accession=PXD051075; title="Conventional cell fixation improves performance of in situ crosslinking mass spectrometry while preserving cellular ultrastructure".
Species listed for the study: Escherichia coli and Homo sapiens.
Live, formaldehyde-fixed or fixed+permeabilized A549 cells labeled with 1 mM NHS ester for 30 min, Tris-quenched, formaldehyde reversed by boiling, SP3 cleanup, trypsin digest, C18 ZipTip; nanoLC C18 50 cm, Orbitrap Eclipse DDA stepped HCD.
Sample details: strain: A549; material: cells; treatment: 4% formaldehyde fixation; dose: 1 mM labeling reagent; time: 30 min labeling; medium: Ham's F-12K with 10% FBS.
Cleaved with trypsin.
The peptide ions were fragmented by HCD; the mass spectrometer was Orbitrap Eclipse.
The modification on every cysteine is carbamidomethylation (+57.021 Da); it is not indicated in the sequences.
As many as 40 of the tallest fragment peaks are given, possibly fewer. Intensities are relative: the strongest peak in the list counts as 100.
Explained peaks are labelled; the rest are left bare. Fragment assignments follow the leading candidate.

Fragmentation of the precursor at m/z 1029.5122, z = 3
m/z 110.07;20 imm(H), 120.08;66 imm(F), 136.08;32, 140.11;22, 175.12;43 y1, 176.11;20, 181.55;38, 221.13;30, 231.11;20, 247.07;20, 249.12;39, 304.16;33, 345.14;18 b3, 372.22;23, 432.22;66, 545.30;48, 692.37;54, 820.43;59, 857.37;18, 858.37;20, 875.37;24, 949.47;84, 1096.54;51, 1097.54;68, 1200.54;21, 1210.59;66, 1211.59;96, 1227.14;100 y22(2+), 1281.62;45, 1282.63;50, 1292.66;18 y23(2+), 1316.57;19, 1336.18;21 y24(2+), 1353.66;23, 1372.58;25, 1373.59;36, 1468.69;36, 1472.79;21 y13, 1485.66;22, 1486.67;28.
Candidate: TDQASMPDNTAAQK(+56.03)VSHLLGINVTDFTR (tentative, 40%); else something else (tentative, 60%)